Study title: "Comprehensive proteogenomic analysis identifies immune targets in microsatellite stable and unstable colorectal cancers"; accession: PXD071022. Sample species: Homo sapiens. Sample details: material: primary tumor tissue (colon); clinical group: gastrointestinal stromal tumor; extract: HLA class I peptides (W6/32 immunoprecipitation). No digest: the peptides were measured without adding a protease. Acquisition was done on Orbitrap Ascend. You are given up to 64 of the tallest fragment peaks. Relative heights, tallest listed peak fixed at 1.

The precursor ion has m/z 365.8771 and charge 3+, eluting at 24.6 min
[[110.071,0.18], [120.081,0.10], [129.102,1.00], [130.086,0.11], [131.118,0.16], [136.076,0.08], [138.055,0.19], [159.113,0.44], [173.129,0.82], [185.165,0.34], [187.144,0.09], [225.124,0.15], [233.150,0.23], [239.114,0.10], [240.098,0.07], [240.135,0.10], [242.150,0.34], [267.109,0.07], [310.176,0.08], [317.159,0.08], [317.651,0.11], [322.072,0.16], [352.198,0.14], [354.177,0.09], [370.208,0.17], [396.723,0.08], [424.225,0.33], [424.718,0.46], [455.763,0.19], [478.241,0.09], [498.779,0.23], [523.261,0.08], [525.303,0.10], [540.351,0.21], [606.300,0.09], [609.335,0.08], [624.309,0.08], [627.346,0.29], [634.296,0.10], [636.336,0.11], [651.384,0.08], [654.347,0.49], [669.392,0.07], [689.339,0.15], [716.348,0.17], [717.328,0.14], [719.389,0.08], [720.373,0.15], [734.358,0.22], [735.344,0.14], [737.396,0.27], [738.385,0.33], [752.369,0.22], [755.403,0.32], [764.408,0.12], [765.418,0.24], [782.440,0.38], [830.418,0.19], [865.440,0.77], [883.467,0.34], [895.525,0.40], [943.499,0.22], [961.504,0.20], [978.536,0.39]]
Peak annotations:
y2 +TI 233.150
y3 +H 370.208
y5 +KE 627.346
y6 +Q 755.403
y7 +Q 883.467
y8++ +L 498.779
y3-H2O 352.198
y5-H2O 609.335
y6-H2O 737.396
y6-NH3 738.385
y8-H2O 978.536
a2 185.165
int. QKEH 523.261
immonium H 110.071
Sequences that fit: {"VLQQKEHTI": "99%"}
Modified residues: none
Elemental formula: C48H82N14O15
Monoisotopic mass: 1094.6084 Da
Taxon: Homo sapiens
Observed mass: 1094.609 Da
Order not fixed by the main ion series: K5-E6, T8-I9
Probably co-isolated: SILKESKYK [z=3] - y2 310.176, y4 525.303, y5 654.347, y6 782.440, y7 895.525